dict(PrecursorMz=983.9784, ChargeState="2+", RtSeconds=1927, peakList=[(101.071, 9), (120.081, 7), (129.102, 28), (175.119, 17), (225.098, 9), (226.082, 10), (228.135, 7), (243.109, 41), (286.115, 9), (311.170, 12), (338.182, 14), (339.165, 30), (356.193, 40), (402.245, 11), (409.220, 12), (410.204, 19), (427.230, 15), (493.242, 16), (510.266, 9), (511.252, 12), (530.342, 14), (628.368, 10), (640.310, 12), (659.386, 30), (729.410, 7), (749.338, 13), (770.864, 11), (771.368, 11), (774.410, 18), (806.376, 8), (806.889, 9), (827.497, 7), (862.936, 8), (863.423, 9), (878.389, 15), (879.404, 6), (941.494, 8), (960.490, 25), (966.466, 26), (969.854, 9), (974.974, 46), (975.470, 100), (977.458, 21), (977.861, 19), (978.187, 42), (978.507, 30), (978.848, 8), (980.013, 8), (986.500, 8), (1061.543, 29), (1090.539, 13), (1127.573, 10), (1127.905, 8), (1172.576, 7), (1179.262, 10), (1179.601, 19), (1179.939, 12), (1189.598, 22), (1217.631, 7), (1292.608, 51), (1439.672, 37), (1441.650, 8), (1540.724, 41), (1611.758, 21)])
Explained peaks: 175.12 y1, 402.25 y3, 530.34 y4, 659.39 y5, 774.41 y6, 960.49 y7, 1061.54 y8, 1189.60 y9, 1292.61 y10, 1439.67 y11, 1540.72 y12, 770.86 y12(2+), 1611.76 y13, 806.38 y13(2+), 243.11 b2, 356.19 b3, 427.23 b4, 1172.58 y9-NH3, 225.10 b2-H2O, 226.08 b2-NH3, 338.18 b3-H2O, 339.17 b3-NH3, 409.22 b4-H2O, 410.20 b4-NH3, 510.27 b5-H2O, 511.25 b5-NH3, 101.07 a1, 974.97 parent-H2O(2+), 975.47 parent-NH3(2+), 228.14 internal-NL, 120.08 immonium F, 771.37 y12(2+) 13C
Putative IDs: {"QNLATFCQTWDEKQVR": "99%"}
PTMs: none; Mass error: +2.8 ppm; Explained intensity: 63%; Backbone bonds with an ion: 13 of 15; Protein: Glutamate decarboxylase (Amuc_0372, B2UN99); Location: 58-73; Measured neutral mass: 1965.942 Da; Order not shown by the fragments: Q1-N2, Q14-V15

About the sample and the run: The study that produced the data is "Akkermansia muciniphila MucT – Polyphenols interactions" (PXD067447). The sample was taken from Akkermansia muciniphila ATCC BAA-835. Recorded for this sample: strain: MucT (ATCC BAA-835); material: cells; medium: basal medium; treatment: vehicle control; time: 21 h. Digested with trypsin. Mass spectrometer Orbitrap Exploris 480, fragmentation HCD.